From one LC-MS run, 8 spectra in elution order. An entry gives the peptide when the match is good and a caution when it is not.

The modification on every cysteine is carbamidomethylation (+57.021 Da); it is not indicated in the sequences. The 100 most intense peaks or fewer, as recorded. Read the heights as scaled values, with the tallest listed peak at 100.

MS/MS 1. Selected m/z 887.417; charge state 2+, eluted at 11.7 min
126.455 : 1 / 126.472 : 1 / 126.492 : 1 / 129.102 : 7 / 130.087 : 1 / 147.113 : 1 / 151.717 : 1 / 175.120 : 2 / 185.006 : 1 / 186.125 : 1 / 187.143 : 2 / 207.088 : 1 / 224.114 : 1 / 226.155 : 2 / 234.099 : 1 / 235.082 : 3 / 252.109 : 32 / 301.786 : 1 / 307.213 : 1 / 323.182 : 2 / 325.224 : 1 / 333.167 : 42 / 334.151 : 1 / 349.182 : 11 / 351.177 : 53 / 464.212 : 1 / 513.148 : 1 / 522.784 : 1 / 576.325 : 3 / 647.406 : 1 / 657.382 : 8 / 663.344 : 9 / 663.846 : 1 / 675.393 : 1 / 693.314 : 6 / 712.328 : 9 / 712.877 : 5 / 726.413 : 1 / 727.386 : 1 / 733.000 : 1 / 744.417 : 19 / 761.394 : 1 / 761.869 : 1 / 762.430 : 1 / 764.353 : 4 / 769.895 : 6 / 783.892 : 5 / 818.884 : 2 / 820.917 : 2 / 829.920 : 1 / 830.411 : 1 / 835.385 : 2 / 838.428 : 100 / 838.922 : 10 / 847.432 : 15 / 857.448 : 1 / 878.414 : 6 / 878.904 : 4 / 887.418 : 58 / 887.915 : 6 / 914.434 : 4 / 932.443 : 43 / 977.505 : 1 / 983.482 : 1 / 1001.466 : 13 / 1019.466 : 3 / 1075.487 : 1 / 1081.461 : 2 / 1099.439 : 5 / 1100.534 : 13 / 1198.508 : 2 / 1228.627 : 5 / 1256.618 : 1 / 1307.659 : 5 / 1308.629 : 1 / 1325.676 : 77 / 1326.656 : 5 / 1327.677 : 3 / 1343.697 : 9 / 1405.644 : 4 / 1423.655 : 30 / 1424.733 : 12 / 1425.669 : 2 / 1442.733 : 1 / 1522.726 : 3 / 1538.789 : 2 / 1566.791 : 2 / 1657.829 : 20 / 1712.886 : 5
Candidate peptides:
- HNVPKVS[Phospho]PAATQDSSR [high]
Molecular formula: C70H117N24O28P
Protein: Uncharacterized protein (SMACR_05340, A0A8S8ZSR6)
Species: Sordaria macrospora
Order not shown by the fragments: P4-K5, T11-Q12
Assignments: 838.428 -> parent-98^2, 1325.676 -> y13-98, 887.418 -> parent^2, 351.177 -> b3, 932.443 -> y9, 333.167 -> b3-18, 252.109 -> b2, 1423.655 -> y13, 744.417 -> b7-98, 1001.466 -> y10-98, 1100.534 -> y11-98, 349.182 -> y3, 838.922 -> parent-98^2+i, 663.344 -> y13-98^2, 712.328 -> y13^2, 657.382 -> b6-18, 887.915 -> parent^2+i, 878.414 -> parent-18^2, 693.314 -> y6, 769.895 -> y15-98^2, 1228.627 -> y12-98, 1099.439 -> y10, 712.877 -> y14-98^2, 764.353 -> y7, 914.434 -> y9-18, 878.904 -> parent-17^2, 1405.644 -> y13-18, 576.325 -> b5, 235.082 -> b2-17, 1522.726 -> y14, 1327.677 -> b13-98, 323.182 -> a3, 226.155 -> internal PK, 1198.508 -> y11, 175.120 -> y1, 1538.789 -> y15-98, 835.385 -> y8, 818.884 -> y15^2, 234.099 -> b2-18, 334.151 -> b3-17, 761.869 -> y14^2, 675.393 -> b6, 663.846 -> y13-98^2+i, 464.212 -> y4, 224.114 -> a2, 325.224 -> internal VPK

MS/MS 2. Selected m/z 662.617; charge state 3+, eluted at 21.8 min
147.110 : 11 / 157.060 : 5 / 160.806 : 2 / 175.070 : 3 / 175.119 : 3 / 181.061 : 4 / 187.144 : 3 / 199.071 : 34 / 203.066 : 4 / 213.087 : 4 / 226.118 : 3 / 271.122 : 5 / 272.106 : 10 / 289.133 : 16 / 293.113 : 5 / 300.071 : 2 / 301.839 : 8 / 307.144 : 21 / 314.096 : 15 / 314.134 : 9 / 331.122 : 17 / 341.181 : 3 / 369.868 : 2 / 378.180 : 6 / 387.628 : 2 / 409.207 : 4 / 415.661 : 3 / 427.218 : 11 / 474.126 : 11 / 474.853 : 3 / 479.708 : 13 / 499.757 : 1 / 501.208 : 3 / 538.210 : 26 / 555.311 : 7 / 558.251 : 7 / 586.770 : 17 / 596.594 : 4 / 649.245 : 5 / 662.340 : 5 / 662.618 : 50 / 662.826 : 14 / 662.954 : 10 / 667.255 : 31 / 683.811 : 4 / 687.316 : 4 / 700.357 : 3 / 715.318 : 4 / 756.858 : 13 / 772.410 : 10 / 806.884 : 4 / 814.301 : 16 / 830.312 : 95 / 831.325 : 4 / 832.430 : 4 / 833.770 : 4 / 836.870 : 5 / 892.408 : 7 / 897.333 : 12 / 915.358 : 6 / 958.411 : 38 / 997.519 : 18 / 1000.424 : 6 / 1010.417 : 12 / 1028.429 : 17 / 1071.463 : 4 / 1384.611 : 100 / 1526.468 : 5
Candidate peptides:
- TN[Ammonia-loss]DCKPDTLKYECACK [medium]
Assignments: 1384.611 -> y11, 830.312 -> y6, 662.618 -> parent^3, 958.411 -> y7, 199.071 -> b2, 667.255 -> y5, 538.210 -> y4, 307.144 -> y2, 586.770 -> y9^2, 1028.429 -> b9, 814.301 -> b7, 289.133 -> y2-18, 314.096 -> b3, 479.708 -> y7^2, 756.858 -> y12^2, 897.333 -> b8-18, 1010.417 -> b9-18, 147.110 -> y1, 474.126 -> b4, 427.218 -> internal PDTL, 662.954 -> parent^3+i, 314.134 -> internal PDT, 558.251 -> y13^3, 555.311 -> internal PDTLK, 378.180 -> y3, 915.358 -> b8, 836.870 -> y13^2, 649.245 -> y5-18, 293.113 -> internal YE, 683.811 -> y11-18^2, 596.594 -> y14^3, 181.061 -> b2-18, 213.087 -> internal PD, 501.208 -> internal DCKP, 415.661 -> y6^2, 341.181 -> internal KPD

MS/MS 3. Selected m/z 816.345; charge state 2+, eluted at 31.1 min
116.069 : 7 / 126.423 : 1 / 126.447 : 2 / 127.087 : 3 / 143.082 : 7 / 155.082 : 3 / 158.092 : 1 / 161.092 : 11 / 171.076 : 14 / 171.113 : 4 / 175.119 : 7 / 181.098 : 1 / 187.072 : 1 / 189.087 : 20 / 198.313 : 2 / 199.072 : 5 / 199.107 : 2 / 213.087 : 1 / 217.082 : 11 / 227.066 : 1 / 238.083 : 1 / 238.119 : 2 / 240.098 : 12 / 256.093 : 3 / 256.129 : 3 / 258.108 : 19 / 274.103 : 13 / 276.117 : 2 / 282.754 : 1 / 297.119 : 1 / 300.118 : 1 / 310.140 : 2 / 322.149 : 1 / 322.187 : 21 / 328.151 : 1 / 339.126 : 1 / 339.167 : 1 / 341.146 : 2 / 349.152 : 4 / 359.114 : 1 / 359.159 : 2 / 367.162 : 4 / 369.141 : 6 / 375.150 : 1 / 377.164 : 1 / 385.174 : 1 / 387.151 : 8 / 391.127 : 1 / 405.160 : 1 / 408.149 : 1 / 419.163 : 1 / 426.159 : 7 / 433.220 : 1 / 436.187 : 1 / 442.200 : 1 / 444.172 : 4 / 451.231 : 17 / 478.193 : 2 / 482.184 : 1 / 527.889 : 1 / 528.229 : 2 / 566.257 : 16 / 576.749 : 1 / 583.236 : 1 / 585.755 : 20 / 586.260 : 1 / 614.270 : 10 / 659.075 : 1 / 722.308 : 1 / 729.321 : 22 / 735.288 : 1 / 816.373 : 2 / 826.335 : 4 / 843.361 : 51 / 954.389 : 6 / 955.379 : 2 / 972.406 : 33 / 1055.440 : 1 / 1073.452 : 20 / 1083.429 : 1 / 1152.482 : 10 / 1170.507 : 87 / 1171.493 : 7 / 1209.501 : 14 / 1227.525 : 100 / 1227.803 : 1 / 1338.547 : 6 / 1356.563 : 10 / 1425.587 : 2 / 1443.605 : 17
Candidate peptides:
- STSEGPTENYDEFR [high]
Molecular formula: C68H98N18O29
Protein: Cofilin (SMACR_12757, A0A8S9A0L3)
Species: Sordaria macrospora
Order not shown by the fragments: S1-T2
Assignments: 1227.525 -> y10, 1170.507 -> y9, 843.361 -> y6, 972.406 -> y7, 729.321 -> y5, 322.187 -> y2, 1073.452 -> y8, 585.755 -> y9^2, 189.087 -> b2, 258.108 -> b3-18, 451.231 -> y3, 1443.605 -> y12, 566.257 -> y4, 1209.501 -> y10-18, 171.076 -> b2-18, 274.103 -> internal SEG, 217.082 -> internal SE, 161.092 -> a2, 1152.482 -> y9-18, 1356.563 -> y11, 614.270 -> y10^2, 387.151 -> b4-18, 175.119 -> y1, 954.389 -> y7-18, 1338.547 -> y11-18, 199.072 -> internal SE-18, 171.113 -> internal PT-28, 444.172 -> b5-18, 826.335 -> y6-17, 256.129 -> internal GPT, 155.082 -> internal GP, 256.093 -> internal SEG-18, 127.087 -> internal GP-28, 528.229 -> y8-18^2, 238.119 -> internal GPT-18, 199.107 -> internal PT, 1425.587 -> y12-18, 478.193 -> y7-17^2, 955.379 -> y7-17, 310.140 -> internal PTE-18, 276.117 -> b3, 1055.440 -> y8-18, 181.098 -> internal PT-18, 405.160 -> b4, 586.260 -> y9^2+i, 328.151 -> internal PTE, 576.749 -> y9-18^2, 377.164 -> a4, 375.150 -> internal TSEG, 722.308 -> y12^2, 187.072 -> internal EG, 158.092 -> y1-17, 433.220 -> y3-18, 385.174 -> internal EGPT

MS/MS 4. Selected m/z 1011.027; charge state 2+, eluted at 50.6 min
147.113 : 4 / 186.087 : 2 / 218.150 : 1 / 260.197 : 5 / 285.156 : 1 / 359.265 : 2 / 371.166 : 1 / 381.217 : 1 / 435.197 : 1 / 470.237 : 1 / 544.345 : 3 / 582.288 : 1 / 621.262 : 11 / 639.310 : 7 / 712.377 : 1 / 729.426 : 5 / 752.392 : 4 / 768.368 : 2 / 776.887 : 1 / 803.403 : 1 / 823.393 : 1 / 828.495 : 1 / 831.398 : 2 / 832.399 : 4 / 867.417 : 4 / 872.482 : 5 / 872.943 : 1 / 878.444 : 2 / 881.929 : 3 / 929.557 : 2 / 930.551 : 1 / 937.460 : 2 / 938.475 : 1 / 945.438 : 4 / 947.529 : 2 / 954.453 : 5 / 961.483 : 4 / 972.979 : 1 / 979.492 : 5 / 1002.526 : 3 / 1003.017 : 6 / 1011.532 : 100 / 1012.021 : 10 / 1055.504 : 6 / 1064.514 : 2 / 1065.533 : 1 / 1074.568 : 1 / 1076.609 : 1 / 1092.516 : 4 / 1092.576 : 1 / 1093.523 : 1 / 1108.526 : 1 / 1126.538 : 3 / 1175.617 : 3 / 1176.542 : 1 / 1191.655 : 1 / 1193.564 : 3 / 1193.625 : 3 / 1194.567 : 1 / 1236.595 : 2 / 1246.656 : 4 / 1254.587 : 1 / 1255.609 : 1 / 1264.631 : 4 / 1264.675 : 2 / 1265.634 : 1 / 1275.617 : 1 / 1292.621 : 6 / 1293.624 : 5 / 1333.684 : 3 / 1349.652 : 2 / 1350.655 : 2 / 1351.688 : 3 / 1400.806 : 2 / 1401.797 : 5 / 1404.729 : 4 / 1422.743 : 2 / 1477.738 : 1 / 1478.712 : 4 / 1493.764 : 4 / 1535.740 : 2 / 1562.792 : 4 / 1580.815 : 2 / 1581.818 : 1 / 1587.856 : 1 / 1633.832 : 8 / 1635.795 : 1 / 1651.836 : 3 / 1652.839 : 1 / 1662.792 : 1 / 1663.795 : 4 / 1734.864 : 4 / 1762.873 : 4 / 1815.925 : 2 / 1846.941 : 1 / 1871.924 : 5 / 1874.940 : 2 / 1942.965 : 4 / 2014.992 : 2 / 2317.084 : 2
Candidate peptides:
- YDRGEPLNFTVGQGQVIK [high]
Molecular formula: C90H141N25O28
Protein: peptidylprolyl isomerase (SMACR_04446, A0A8S8ZUN0)
Species: Sordaria macrospora
Order not shown by the fragments: Y1-R3, G4-E5, P6-L7, G14-Q15
Assignments: 621.262 -> b5, 1292.621 -> b11, 729.426 -> y7, 260.197 -> y2, 1293.624 -> b11+i, 1092.516 -> b9, 147.113 -> y1, 945.438 -> b8, 1264.631 -> a11, 1002.526 -> parent-17^2, 1193.564 -> b10, 544.345 -> y5, 1349.652 -> b12, 359.265 -> y3, 1874.940 -> b17, 831.398 -> b7, 1400.806 -> y13, 1064.514 -> a9, 1350.655 -> b12+i, 828.495 -> y8, 285.156 -> internal VGQ, 435.197 -> b3, 1265.634 -> a11+i, 1194.567 -> b10+i, 823.393 -> b15-17^2, 1076.609 -> y10, 371.166 -> internal GQGQ, 803.403 -> a7, 1846.941 -> a17, 1176.542 -> b10-17, 1093.523 -> b9+i, 1662.792 -> b15, 1275.617 -> b11-17

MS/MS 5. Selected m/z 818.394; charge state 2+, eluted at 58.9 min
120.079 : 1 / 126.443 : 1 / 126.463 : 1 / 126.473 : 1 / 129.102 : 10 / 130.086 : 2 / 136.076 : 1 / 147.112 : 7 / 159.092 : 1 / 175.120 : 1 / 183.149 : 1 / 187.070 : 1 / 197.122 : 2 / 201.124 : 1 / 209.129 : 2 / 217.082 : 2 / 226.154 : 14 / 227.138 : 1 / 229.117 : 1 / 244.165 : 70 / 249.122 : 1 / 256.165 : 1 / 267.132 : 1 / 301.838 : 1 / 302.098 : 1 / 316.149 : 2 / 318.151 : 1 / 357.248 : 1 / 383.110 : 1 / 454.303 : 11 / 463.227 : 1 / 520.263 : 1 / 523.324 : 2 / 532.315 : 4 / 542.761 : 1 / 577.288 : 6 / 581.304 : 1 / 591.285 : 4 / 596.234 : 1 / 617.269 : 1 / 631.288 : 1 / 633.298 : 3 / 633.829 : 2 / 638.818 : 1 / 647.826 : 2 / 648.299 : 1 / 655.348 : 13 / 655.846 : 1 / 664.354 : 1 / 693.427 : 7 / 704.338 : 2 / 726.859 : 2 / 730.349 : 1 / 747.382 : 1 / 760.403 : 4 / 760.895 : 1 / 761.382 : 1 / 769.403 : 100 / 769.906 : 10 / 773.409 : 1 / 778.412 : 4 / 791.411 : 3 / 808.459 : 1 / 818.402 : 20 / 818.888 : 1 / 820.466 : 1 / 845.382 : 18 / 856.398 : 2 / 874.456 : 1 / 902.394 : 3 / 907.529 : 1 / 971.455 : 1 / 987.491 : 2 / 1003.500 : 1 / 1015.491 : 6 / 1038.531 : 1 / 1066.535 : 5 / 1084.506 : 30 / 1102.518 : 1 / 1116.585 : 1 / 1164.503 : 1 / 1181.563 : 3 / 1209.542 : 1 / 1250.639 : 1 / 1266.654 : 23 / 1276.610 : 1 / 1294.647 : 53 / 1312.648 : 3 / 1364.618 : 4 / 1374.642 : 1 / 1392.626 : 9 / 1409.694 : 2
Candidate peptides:
- IDMDRVDGLS[Phospho]PLPK [high]
Molecular formula: C67H115N18O25PS
Protein: Glc8 protein (SMACR_07952, A0A8S8ZSQ0)
Species: Sordaria macrospora
Order not shown by the fragments: I1-D2
Assignments: 769.403 -> parent-98^2, 244.165 -> y2, 1294.647 -> b12-98, 1084.506 -> b10-98, 845.382 -> b7, 226.154 -> y2-18, 655.348 -> y12-98^2, 454.303 -> y4, 129.102 -> y1-18, 769.906 -> parent-98^2+i, 1392.626 -> b12, 693.427 -> y7-98, 147.112 -> y1, 1015.491 -> b9, 591.285 -> b11-98^2, 532.315 -> y10-98^2, 1181.563 -> b11-98, 902.394 -> b8, 791.411 -> y7, 704.338 -> y12^2, 523.324 -> y5-98, 987.491 -> y9-18, 647.826 -> b12-98^2, 130.086 -> y1-17, 542.761 -> b10-98^2, 631.288 -> b5, 808.459 -> y8-98, 227.138 -> y2-17, 907.529 -> y9-98, 638.818 -> y11^2, 357.248 -> y3, 229.117 -> b2, 730.349 -> b6, 655.846 -> y12-98^2+i, 581.304 -> y10^2, 201.124 -> a2

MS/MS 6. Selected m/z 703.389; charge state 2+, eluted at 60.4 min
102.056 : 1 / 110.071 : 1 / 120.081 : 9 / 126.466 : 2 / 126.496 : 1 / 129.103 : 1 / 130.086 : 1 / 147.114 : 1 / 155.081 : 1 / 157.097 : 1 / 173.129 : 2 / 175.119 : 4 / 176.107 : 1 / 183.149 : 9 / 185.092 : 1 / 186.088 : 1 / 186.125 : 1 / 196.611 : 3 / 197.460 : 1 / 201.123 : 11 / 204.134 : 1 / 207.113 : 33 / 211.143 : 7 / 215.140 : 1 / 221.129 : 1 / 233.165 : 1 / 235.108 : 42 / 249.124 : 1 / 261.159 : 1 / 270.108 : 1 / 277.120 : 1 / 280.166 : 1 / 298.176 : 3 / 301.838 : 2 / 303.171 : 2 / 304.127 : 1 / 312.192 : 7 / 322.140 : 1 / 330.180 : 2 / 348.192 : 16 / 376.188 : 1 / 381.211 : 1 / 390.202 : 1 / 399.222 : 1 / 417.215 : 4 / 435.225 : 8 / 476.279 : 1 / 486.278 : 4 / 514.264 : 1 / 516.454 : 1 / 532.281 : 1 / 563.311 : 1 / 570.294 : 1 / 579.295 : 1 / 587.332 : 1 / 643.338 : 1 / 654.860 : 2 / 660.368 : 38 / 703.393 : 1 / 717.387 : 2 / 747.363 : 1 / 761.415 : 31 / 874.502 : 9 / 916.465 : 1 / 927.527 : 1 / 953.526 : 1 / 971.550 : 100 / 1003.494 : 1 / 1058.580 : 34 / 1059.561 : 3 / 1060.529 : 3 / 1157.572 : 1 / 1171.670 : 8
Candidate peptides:
- SFLSPITPSSTLR [high]
Molecular formula: C63H104N16O20
Protein: Glutaminase A (SMACR_02525, A0A8S8ZQD4)
Species: Sordaria macrospora
Order not shown by the fragments: S1-F2, S10-L12
Assignments: 971.550 -> y9, 235.108 -> b2, 660.368 -> y6, 1058.580 -> y10, 207.113 -> a2, 761.415 -> y7, 348.192 -> b3, 201.123 -> internal LS, 874.502 -> y8, 183.149 -> internal PI-28, 120.081 -> immonium F, 1171.670 -> y11, 435.225 -> b4, 211.143 -> internal PI, 312.192 -> internal PIT, 486.278 -> y9^2, 175.119 -> y1, 417.215 -> b4-18, 298.176 -> internal LSP, 173.129 -> internal LS-28, 330.180 -> b3-18, 399.222 -> internal SPIT, 185.092 -> internal SP, 703.393 -> parent^2, 280.166 -> internal LSP-18, 157.097 -> internal SP-28, 643.338 -> y6-17, 215.140 -> internal IT, 476.279 -> y4, 563.311 -> y5, 233.165 -> internal FL-28, 514.264 -> b5-18, 532.281 -> b5, 381.211 -> y7^2, 261.159 -> internal FL

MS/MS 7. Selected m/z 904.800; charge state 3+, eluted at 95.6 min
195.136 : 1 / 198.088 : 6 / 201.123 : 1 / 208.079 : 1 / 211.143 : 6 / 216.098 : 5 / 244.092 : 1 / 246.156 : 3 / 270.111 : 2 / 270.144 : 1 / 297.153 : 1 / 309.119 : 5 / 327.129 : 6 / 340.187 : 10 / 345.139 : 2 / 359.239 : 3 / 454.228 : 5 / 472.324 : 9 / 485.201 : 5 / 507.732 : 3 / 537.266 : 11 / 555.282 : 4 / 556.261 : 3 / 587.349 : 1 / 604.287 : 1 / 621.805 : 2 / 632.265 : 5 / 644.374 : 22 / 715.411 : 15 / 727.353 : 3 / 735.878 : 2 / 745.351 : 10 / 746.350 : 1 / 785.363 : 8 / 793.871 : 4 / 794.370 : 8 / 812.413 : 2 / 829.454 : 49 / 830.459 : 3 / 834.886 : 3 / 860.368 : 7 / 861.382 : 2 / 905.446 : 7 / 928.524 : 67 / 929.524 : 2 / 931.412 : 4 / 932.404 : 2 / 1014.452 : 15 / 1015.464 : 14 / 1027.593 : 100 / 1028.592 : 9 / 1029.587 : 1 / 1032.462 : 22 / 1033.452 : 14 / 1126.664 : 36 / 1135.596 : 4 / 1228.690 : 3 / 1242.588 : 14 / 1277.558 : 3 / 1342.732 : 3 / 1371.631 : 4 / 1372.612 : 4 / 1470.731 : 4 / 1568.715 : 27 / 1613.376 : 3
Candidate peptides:
- SPN[Deamidated]GQFIDATPIENTVVVNAGDLLAR [fairly high]
- SPNGQ[Deamidated]FIDATPIENTVVVNAGDLLAR [very low]
The fragments leave the site open.
Molecular formula: C118H190N32O41
Protein: Fe2OG dioxygenase domain-containing protein (SMACR_02180, A0A8S8ZYS7)
Species: Sordaria macrospora
Order not shown by the fragments: S1-Q5, P11-I12, N14-T15, A25-R26
Assignments, assuming the first: 1027.593 -> y10, 928.524 -> y9, 829.454 -> y8, 1126.664 -> y11, 1568.715 -> b15-18, 1032.462 -> b10, 644.374 -> y6, 1014.452 -> b10-18, 715.411 -> y7, 1242.588 -> b12, 1015.464 -> b10-18+i, 745.351 -> b7, 340.187 -> internal PIE, 472.324 -> y4, 1028.592 -> y10+i, 860.368 -> b8, 211.143 -> internal PI, 198.088 -> internal NT-18, 327.129 -> internal ENT-18, 632.265 -> b6, 454.228 -> internal PIEN, 485.201 -> b5, 216.098 -> internal NT, 931.412 -> b9, 1371.631 -> b13, 830.459 -> y8+i, 359.239 -> y3, 246.156 -> y2, 727.353 -> b7-18, 812.413 -> y8-17, 345.139 -> internal ENT, 929.524 -> y9+i, 587.349 -> y5, 201.123 -> internal TV, 270.144 -> internal ATP, 244.092 -> internal EN, 1029.587 -> y10+2i, 746.350 -> b7+i

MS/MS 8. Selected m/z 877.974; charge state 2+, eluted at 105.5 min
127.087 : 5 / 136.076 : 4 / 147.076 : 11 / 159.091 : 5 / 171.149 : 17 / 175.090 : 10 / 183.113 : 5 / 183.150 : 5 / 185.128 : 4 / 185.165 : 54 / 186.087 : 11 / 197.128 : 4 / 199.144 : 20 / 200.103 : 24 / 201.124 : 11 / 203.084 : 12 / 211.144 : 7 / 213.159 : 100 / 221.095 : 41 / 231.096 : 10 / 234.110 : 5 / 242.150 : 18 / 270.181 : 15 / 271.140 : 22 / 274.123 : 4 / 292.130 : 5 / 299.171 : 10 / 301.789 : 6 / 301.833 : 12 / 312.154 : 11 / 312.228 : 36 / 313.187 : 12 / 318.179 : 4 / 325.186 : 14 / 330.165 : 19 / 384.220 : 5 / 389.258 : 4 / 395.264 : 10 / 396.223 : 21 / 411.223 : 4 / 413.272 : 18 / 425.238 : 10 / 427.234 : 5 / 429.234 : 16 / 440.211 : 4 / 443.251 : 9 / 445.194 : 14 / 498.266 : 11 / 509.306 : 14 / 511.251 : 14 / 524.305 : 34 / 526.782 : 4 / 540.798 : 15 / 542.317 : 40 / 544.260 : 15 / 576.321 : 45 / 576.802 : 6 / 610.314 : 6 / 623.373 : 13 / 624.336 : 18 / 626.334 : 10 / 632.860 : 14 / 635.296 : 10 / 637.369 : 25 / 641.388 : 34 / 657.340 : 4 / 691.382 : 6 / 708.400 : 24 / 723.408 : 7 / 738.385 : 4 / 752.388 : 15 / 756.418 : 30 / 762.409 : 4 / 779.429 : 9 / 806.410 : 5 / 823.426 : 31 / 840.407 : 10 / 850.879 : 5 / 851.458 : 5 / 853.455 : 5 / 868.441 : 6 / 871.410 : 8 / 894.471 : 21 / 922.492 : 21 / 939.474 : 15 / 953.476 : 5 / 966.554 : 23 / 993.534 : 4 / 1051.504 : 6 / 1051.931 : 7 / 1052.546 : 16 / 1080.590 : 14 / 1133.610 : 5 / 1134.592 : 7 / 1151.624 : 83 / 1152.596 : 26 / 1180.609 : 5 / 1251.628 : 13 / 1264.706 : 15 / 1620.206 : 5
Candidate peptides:
- VIVTEVDPINALQAAMA [high]
Molecular formula: C77H131N19O25S
Protein: Adenosylhomocysteinase (SMACR_03032, A0A8S8ZTV9)
Species: Sordaria macrospora
Order not shown by the fragments: V1-I2, Q13-A14, M16-A17
Assignments: 213.159 -> b2, 1151.624 -> b11, 185.165 -> a2, 221.095 -> y2, 542.317 -> b5, 312.228 -> b3, 524.305 -> b5-18, 641.388 -> b6, 756.418 -> b7, 637.369 -> internal PINALQ, 966.554 -> b9, 271.140 -> internal QAA, 396.223 -> internal PINA, 330.165 -> internal VTE, 413.272 -> b4, 429.234 -> internal VTEV, 1264.706 -> b12, 325.186 -> internal PIN, 445.194 -> internal TEVD, 509.306 -> internal PINAL, 1080.590 -> b10, 623.373 -> b6-18, 313.187 -> internal ALQ, 203.084 -> y2-18, 312.154 -> internal VDP, 395.264 -> b4-18, 425.238 -> internal VDPI, 299.171 -> internal INA, 443.251 -> internal IVTE, 1134.592 -> b11-17, 1133.610 -> b11-18, 292.130 -> y3, 853.455 -> b8, 440.211 -> internal DPIN, 274.123 -> y3-18

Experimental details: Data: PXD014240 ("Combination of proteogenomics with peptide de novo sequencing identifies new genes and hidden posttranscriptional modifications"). Biological source: Sordaria macrospora. Recorded for this sample: strain: R19027 (wild type); genotype: wild type; genome: PRJNA391581; material: mycelium; time: 7 days; medium: BMM liquid medium; method: trypsin digestion, pH 8. The enzyme used for digestion was trypsin.